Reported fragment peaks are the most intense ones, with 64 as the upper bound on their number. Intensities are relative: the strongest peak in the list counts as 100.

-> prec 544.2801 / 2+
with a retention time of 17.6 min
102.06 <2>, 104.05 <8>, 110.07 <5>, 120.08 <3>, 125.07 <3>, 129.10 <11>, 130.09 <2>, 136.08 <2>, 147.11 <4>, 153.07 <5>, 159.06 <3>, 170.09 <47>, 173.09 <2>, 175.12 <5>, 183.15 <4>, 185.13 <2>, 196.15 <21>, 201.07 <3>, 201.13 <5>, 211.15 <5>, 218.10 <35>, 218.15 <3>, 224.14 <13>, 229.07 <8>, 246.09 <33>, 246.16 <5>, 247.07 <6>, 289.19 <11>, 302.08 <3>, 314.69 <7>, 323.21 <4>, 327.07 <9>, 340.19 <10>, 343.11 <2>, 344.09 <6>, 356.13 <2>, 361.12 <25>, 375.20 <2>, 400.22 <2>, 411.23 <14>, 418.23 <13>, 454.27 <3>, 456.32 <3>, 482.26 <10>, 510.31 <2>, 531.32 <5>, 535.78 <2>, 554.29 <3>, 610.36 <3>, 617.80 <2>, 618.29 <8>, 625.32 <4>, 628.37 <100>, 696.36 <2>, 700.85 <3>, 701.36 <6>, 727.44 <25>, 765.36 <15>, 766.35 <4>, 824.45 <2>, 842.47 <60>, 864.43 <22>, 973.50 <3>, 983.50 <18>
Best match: NMDVPIEAAK
Match confidence: secure
PTMs: none; Calculated monoisotopic mass: 1086.5379 Da; Error: +7.1 ppm; Share of listed intensity explained: 63%; Backbone bonds with an ion: 9 of 9; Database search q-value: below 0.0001; Neutral mass: 1086.546 Da
Ion assignments:
147.11: y1 +K
218.15: y2 +A
289.19: y3 +A
418.23: y4 +E
531.32: y5 +I
628.37: y6 +P
314.69: y6(2+)
727.44: y7 +V
842.47: y8 +D
973.50: y9 +M
246.09: b2 +NM
361.12: b3 +D
129.10: y1-H2O
130.09: y1-NH3
201.13: y2-NH3
400.22: y4-H2O
610.36: y6-H2O
824.45: y8-H2O
229.07: b2-NH3
343.11: b3-H2O
344.09: b3-NH3
218.10: a2
183.15: PI-CO internal
211.15: PI internal
340.19: PIE internal
411.23: PIEA internal
482.26: PIEAA internal
102.06: Imm-E
104.05: Imm-M

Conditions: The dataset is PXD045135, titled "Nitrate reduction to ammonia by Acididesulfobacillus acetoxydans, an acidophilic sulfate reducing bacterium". Sample origin: Acididesulfobacillus acetoxydans. Recorded for this sample: strain: DSM 29876; material: cells; medium: anoxic basal medium with glycerol and yeast extract; time: mid-exponential phase; treatment: sulfate as electron acceptor (20 mM sulfate). Digestion enzyme: trypsin. Peptides were fragmented with HCD and the spectra were recorded on Orbitrap Exploris 480.